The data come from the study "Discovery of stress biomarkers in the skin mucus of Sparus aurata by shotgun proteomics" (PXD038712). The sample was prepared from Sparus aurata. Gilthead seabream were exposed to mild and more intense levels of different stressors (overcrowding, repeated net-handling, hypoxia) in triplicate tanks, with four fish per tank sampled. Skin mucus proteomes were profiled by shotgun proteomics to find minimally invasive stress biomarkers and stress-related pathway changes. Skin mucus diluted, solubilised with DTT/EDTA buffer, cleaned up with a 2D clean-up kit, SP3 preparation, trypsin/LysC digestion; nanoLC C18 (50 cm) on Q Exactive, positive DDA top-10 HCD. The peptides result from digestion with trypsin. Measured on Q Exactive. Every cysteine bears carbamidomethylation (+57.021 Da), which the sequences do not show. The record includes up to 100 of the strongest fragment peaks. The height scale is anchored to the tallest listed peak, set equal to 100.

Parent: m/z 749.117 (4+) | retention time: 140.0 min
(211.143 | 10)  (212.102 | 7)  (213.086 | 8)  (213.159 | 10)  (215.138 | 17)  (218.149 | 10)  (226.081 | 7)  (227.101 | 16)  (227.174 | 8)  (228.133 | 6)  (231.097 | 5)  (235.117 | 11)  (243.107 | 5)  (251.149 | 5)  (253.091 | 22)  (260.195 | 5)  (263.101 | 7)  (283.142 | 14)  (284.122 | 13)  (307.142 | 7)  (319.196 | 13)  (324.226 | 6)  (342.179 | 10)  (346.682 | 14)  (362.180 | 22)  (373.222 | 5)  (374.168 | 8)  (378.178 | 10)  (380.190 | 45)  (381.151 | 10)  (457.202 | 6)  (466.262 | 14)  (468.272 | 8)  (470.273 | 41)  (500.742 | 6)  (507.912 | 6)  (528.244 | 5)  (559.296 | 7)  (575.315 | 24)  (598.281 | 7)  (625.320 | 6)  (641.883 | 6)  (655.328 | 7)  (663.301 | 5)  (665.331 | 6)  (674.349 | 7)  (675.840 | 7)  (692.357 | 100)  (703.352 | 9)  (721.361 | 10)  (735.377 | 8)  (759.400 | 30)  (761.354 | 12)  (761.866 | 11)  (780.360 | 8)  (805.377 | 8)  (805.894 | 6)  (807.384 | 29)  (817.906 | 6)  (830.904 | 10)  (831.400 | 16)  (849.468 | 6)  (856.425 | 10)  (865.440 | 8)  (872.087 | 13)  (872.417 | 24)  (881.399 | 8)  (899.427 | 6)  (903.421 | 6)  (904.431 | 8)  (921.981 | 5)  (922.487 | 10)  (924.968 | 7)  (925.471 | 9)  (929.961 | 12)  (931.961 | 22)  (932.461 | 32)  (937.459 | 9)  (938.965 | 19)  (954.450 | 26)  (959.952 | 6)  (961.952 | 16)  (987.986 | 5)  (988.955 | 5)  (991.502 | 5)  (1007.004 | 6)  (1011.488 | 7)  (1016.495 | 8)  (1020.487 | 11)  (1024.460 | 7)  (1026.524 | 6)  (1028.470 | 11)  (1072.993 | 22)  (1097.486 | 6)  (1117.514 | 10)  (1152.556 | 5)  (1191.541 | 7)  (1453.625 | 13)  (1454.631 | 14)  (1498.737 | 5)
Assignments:
* 215.138 = a2
* 218.149 = y2
* 319.196 = y3
* 342.179 = PPF internal
* 346.682 = y6^2
* 362.180 = b3-H2O
* 373.222 = PFK internal
* 374.168 = PEF internal
* 380.190 = b3
* 466.262 = y4
* 470.273 = PPFK internal
* 674.349 = y6-H2O
* 692.357 = y6
* 703.352 = b6-H2O
* 721.361 = b6
* 805.894 = b15-H2O^2
* 807.384 = y7
* 856.425 = b16-H2O^2
* 872.087 = y23^3
* 872.417 = y23^3+i
* 929.961 = b17-H2O^2
* 938.965 = b17^2
* 954.450 = y8
* 988.955 = y17^2
* 1011.488 = b18-H2O^2
* 1020.487 = b18^2
* 1024.460 = y18^2
* 1072.993 = y19^2
* 1117.514 = y9
Candidates:
- ELHPPFKPAAGRPDDTFYFDPEFTAK [0.99]
Mods: none
Formula: C141H197N33O40
Calculated mass: 2992.4396 Da
Cleavages seen: 12 of 25
Source protein: Ribosomal protein S6 kinase (RPS6KA3, A0A671X2C1)
Location: 343-368